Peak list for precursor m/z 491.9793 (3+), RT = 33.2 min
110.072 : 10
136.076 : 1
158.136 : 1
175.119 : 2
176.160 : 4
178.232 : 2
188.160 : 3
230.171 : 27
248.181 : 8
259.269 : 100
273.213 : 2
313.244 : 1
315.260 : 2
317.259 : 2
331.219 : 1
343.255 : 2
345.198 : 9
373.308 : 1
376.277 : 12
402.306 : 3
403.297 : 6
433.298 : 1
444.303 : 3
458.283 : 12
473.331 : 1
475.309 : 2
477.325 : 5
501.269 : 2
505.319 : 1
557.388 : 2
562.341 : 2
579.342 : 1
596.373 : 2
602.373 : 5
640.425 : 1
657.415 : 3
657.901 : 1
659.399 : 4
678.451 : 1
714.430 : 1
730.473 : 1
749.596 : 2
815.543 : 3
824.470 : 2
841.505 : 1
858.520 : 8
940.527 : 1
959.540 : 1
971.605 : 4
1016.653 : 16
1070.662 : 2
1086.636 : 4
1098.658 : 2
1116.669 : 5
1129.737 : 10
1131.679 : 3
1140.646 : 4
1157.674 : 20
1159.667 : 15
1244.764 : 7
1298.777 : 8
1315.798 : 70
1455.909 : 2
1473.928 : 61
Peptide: [+229.1629]-LDK[+229.1629]PGEK[+229.1629] (confidence 90%)
Theoretical neutral mass: 1472.9171 Da
Precursor error: -0.7 ppm
Intensity explained: 30%
Backbone bonds with an ion: 6 of 6
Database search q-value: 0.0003
Protein match: Putative rRNA methyltransferase YqxC (yqxC, P19672)
Position in protein: 40-46
Protein's organism: Bacillus subtilis
Observed mass: 1472.916 Da
Residues the ladder does not order: none
Fragment assignments: tag ion (230.17), a(1) (315.26), b(1) (343.26), y(1) (376.28), b(2) (458.28), y(2) (505.32), y(3) (562.34), y(4) (659.40), b(3) (815.54), y(5) (1016.65), a(6) (1070.66), b(6) (1098.66), y(6) (1131.68), precursor (1473.93)

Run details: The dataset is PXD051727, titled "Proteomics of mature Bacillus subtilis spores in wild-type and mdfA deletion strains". organism=Bacillus subtilis PY79. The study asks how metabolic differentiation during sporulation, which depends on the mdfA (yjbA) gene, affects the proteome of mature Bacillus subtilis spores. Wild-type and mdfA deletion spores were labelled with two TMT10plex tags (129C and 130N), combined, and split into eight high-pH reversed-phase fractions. Sample details: strain: PY79; material: mature spores; extract: high pH reversed-phase peptide fraction; fraction: 4. Proteins were subjected to digestion with trypsin. Run on Orbitrap Fusion.